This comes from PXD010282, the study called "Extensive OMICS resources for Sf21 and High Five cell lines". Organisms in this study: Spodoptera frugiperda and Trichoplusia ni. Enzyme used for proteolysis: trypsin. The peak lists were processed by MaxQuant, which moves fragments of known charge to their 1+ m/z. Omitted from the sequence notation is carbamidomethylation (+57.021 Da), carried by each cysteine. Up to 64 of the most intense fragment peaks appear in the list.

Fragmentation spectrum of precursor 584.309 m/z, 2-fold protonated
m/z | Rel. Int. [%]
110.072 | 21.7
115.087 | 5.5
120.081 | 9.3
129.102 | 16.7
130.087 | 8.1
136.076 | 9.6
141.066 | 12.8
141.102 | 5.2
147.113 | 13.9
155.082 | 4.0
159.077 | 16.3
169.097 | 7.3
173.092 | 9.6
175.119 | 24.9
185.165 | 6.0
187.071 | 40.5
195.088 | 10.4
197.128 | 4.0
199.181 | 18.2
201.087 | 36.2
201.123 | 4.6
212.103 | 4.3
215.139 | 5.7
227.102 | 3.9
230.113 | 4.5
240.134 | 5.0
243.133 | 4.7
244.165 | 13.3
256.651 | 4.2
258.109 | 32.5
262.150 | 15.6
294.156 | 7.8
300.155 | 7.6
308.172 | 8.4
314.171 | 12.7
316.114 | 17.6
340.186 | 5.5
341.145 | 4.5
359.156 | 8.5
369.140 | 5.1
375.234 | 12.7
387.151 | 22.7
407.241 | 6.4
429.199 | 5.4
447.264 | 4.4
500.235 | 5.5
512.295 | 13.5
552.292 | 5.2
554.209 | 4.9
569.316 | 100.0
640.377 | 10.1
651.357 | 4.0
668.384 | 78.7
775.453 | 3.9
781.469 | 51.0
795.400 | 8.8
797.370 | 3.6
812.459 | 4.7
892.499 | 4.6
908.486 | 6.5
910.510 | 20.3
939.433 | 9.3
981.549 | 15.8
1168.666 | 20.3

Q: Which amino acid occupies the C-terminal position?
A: R, that is, arginine.

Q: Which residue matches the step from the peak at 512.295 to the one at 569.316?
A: Delta = 57.021; match: glycine (G) (residue mass 57.021).

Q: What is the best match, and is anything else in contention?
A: ADAELVGHISR
Match probability: 99%

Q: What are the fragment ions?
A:
ion	m/z
y5	569.32
y6	668.38
y7	781.47
b2	187.07
AE internal	201.09
b3	258.11
y1	175.12
b4	387.15
Imm-H	110.07
y8	910.51
DAE internal	316.11
a2	159.08
y9	981.55
y2	262.15
y4	512.30
y3	375.23
AEL internal	314.17
GH internal	195.09
AE-CO internal	173.09
a4	359.16
GHI internal	308.17
VGH internal	294.16
LVGH internal	407.24
EL-CO internal	215.14
b5	500.24
DAEL internal	429.20
y5-NH3	552.29
b4-H2O	369.14
EL internal	243.13
y8-H2O	892.50
IS internal	201.12
a3	230.11
y6-NH3	651.36

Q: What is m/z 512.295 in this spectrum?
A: The peak at m/z 512.295 is the ion y4, which here means the last 4 residues (HISR), charge 1+.

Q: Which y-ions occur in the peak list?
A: y1, y2, y3, y4, y5, y6, y7, y8 and y9.

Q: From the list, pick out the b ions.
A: b2, b3, b4 and b5.